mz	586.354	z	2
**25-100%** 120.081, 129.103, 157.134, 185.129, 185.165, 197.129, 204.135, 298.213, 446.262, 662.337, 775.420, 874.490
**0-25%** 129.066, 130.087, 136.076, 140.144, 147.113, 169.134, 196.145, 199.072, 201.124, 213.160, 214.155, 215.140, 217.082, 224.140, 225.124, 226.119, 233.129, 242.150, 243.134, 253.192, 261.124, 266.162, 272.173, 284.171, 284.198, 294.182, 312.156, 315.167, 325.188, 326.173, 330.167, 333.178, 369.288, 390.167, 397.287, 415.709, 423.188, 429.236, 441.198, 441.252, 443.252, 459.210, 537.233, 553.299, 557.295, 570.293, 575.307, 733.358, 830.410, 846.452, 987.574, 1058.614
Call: LALVISELEGK
Certainty: 99%
Lower-ranked matches: -
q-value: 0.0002
Peaks accounted for: 129.10 is y_1-H2O+, 130.09 is y_1-NH3+, 147.11 is y_1+, 157.13 is a_2+, 185.13 is b_2+, 185.17 is LV-CO internal, 199.07 is SE-H2O internal, 201.12 is IS internal, 204.14 is y_2+, 213.16 is LV internal, 215.14 is EL-CO internal, 217.08 is SE internal, 225.12 is EL-H2O internal, 243.13 is EL internal, 284.20 is ALV internal, 298.21 is b_3+, 312.16 is ISE-H2O internal, 315.17 is y_3-H2O+, 330.17 is ISE internal, 333.18 is y_3+, 429.24 is y_4-NH3+, 443.25 is ISEL internal, 446.26 is y_4+, 459.21 is SELE internal, 557.30 is y_5-H2O+, 575.31 is y_5+, 662.34 is y_6+, 775.42 is y_7+, 874.49 is y_8+, 987.57 is y_9+, 1058.61 is y_10+

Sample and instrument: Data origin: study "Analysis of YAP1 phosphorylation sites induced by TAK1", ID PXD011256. Species sampled: Homo sapiens. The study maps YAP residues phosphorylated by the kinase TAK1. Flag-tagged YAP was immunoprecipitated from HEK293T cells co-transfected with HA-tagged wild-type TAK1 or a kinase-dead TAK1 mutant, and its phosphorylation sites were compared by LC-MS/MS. Sample conditions: strain: HEK293T; material: cells; genotype: Flag-YAP with HA-TAK1 kinase-dead overexpression; extract: anti-Flag immunoprecipitate (YAP). Digestion of the proteins employed trypsin. Instrument: LTQ Orbitrap Elite (fragmentation by HCD).